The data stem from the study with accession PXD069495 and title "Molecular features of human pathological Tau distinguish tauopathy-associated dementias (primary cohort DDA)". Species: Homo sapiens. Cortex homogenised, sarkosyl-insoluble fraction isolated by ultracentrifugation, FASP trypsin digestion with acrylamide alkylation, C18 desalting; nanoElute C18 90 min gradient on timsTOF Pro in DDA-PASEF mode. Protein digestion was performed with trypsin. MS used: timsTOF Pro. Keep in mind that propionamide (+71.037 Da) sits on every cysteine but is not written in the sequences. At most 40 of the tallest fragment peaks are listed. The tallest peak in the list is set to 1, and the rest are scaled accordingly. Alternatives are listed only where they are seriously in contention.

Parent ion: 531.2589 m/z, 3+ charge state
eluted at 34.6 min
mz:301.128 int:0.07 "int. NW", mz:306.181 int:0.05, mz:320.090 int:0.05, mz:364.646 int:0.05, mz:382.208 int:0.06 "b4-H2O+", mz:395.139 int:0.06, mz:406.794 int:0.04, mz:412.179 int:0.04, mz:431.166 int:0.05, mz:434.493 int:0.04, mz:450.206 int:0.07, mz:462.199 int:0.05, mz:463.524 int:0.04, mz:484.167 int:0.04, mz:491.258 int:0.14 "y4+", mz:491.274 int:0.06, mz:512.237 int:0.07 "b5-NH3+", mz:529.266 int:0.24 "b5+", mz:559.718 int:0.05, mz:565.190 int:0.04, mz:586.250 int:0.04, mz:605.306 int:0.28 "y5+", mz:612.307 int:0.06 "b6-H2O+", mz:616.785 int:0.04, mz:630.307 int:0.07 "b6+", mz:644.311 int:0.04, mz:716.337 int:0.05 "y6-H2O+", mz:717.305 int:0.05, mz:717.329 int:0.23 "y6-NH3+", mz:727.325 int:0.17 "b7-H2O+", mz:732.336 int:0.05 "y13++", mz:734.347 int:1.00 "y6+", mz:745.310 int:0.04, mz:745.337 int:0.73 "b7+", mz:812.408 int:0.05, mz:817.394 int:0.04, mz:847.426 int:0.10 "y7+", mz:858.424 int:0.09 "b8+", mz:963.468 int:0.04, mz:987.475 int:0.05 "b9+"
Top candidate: KPSSETDIENWASK - confident, 99%
Modifications: none
Chemical formula: C68H106N18O26
Calculated mass: 1590.7526 Da
Intensity explained: 76%
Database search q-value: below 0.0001
Protein: Rho GTPase-activating protein 39 (ARHGAP39, Q9C0H5)
Residues: 687-700
Observed mass: 1590.755 Da
Residues whose order the peaks leave open: P2-E5, W11-K14